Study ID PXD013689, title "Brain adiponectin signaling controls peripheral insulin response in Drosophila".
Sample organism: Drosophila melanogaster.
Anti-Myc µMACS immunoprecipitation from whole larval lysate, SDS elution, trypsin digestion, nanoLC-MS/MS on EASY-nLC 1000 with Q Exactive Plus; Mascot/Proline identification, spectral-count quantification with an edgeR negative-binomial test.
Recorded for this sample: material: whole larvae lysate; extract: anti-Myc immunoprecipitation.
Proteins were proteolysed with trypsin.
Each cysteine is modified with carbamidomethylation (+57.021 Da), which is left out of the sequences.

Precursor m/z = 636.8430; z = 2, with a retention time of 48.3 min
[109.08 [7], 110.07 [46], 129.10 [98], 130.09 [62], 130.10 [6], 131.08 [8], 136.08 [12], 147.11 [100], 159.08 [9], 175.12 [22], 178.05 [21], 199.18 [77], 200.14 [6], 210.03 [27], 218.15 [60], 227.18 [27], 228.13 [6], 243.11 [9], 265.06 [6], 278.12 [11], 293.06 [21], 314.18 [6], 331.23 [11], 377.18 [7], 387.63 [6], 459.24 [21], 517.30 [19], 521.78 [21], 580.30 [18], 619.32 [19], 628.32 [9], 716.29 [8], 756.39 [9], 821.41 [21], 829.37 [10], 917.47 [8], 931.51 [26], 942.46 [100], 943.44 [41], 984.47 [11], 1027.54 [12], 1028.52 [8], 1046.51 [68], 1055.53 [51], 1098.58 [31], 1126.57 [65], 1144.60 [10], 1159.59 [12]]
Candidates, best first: {"IIEERDGELAK": "near certain, 99%"}
Modifications: none
Formula: C54H93N15O20
Precursor error: -0.5 ppm
Explained intensity: 67%
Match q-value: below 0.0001
Precursor neutral mass: 1271.671 Da
Interpreted peaks: y1-H2O (129.10) | y1-NH3 (130.09) | y1 (147.11) | a2 (199.18) | y2-H2O (200.14) | y2 (218.15) | b2 (227.18) | y3 (331.23) | y8++ (459.24) | y5 (517.30) | y10++ (580.30) | b6 (756.39) | y8 (917.47) | b8 (942.46) | a9 (1027.54) | y9 (1046.51) | b9 (1055.53) | a10 (1098.58) | b10 (1126.57) | y10 (1159.59)